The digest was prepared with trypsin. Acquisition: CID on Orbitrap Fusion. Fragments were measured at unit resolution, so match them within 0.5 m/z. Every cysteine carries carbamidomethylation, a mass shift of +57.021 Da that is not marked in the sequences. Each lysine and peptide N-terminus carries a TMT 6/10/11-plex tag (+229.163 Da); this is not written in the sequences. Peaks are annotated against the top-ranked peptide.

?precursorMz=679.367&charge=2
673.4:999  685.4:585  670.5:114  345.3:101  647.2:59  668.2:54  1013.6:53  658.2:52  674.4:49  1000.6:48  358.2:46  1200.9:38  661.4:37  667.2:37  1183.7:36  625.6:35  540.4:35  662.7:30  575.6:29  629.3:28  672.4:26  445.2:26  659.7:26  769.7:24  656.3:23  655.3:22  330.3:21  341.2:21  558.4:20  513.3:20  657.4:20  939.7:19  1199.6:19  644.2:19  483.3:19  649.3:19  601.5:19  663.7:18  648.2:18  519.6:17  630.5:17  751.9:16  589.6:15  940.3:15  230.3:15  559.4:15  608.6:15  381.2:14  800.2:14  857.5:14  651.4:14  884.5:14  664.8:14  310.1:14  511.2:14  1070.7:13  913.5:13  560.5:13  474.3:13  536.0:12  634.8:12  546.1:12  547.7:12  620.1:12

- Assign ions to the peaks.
  b4 at 673.4, y6 at 685.4, precursor-18(2+) at 670.5, y3 at 345.3, b7 at 1013.6, b4 iso1 at 674.4, y9 at 1000.6, b1 at 358.2, b9 at 1183.7, b3-18 at 540.4, b2 at 445.2, b4-17 at 656.3, b4-18 at 655.3, a1 at 330.3, b3 at 558.4

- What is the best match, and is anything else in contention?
  QSLDPNEGLR
Posterior probability: 99%